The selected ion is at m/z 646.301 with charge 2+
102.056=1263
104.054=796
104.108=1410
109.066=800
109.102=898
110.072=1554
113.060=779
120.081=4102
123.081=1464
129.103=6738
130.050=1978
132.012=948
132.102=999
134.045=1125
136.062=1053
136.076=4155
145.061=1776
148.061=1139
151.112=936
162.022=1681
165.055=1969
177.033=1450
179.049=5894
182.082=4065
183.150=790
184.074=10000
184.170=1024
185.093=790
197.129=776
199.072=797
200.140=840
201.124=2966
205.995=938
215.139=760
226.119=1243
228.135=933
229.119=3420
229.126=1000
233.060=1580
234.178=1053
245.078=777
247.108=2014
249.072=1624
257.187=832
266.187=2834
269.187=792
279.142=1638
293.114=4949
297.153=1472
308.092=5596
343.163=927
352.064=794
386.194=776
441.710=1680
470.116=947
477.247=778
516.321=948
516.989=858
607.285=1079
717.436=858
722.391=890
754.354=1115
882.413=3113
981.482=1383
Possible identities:
1) SPDGHLFQVEY (99%)
PTMs: none
Theoretical neutral mass: 1290.5881 Da
Share of listed intensity explained: 25%
Cleavages seen: 6 of 10
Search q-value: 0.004
Precursor neutral mass: 1290.587 Da
Residues whose order the peaks leave open: S1-P2, D3-L6
Marked peaks:
293.114	y2-H2O
136.076	immonium Y
120.081	immonium F
182.082	y1
882.413	b8
441.710	b8++
110.072	immonium H
981.482	b9
102.056	immonium E
754.354	b7
607.285	b6
185.093	b2

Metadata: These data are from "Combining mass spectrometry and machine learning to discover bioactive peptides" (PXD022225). The origin of the sample is Mus musculus. Prep note: protease digestion skipped. MS2 fragmentation method: HCD.